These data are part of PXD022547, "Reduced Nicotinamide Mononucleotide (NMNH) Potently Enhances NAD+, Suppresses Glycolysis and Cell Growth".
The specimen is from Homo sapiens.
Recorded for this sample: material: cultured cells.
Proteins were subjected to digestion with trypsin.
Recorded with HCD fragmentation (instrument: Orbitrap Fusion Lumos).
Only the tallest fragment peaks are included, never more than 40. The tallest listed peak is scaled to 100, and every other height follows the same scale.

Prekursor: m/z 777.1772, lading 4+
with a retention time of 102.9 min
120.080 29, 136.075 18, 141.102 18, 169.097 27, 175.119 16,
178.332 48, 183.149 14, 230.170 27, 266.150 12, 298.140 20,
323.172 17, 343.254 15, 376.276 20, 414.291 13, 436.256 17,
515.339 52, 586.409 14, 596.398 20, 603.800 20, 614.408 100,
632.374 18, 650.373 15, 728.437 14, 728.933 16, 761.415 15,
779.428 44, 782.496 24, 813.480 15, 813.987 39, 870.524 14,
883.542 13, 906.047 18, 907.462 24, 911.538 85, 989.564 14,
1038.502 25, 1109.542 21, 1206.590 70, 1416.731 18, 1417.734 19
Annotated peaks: 175.119: y1 +R | 907.462: y7 | 1038.502: y8 +M | 1109.542: y9 +A | 1206.590: y10 +P | 603.800: y10++ | 1416.731: y12 +PL | 343.254: b1 +[TMT6plex]-L | 414.291: b2 +A | 515.339: b3 +T | 614.408: b4 +V | 782.496: b6 +PA | 911.538: b7 +E | 596.398: b4-H2O | 586.409: a4 | 883.542: a7 | 141.102: internal-PA-CO | 169.097: internal-PA | 266.150: internal-PPA | 298.140: internal-PAE | 323.172: internal-PPAG | 436.256: internal-PPAGL | 120.080: immonium F | 230.170: whole tag | 1417.734: y12 iso1
First choice: [TMT6plex]-LATVPAEPPAGLLTEPLPAMEQQTVFR, 0.99
Mods: a TMT 6/10/11-plex tag on the N-terminus | Elemental formula: C138[13C]4H230N33[15N]O41S | Calculated mass: 3104.6783 Da | Bond coverage: 12 of 26 | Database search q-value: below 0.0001 | Protein match: Autophagy-related protein 2 homolog A (ATG2A, Q2TAZ0) | Residues: 609-635 | Taxon: Homo sapiens | Observed mass: 3104.680 Da | Order taken from the database: P5-A6, P8-E15, P16-L17, E21-F26